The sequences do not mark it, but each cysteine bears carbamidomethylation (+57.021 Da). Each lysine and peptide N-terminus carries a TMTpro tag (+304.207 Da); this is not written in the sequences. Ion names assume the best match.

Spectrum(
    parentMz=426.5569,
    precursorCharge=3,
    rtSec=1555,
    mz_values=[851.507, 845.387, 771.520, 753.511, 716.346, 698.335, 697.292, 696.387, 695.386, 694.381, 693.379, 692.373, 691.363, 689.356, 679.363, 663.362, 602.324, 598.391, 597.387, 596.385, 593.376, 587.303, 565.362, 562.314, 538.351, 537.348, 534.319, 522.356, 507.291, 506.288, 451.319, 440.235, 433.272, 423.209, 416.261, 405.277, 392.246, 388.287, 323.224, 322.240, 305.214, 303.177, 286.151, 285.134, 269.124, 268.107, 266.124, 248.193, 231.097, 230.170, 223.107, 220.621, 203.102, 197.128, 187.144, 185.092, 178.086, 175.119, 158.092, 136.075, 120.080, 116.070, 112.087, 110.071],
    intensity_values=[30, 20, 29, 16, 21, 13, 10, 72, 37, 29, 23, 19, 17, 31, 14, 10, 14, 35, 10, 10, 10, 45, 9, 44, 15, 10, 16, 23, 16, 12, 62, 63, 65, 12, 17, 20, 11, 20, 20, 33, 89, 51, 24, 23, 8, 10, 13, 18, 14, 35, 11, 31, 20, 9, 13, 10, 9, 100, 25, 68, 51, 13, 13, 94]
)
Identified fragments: y1+ +R at 175.119 | y2+ +Q at 303.177 | y3+ +H at 440.235 | y3++ at 220.621 | y4+ +F at 587.303 | y5+ +E at 716.346 | y6+ +E at 845.387 | b1+ +Q at 433.272 | b2+ +E at 562.314 | b3+ +E at 691.363 | y1-NH3+ at 158.092 | y2-NH3+ at 286.151 | y3-NH3+ at 423.209 | y5-H2O+ at 698.335 | a1+ at 405.277 | a2+ at 534.319 | a3+ at 663.362 | internal HQ at 266.124 | internal FH at 285.134 | imm. H at 110.071 | imm. R-NH3 at 112.087 | imm. F at 120.080 | intact tag at 305.214
Hits:
1) QEEFHQR 0.99
PTMs: only the fixed ones | Molecular formula: C49[13C]7H85N15[15N]2O17 | Theoretical neutral mass: 1276.6485 Da | Bond coverage: 6 of 6 | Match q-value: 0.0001 | Protein's organism: Mus musculus

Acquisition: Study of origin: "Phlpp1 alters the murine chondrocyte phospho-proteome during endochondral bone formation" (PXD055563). Source organism: Mus musculus. Conditions of this sample: material: chondrocytes; extract: total protein (unenriched); fraction: 11. Proteins were subjected to digestion with trypsin. MS/MS acquired on Orbitrap Fusion Lumos.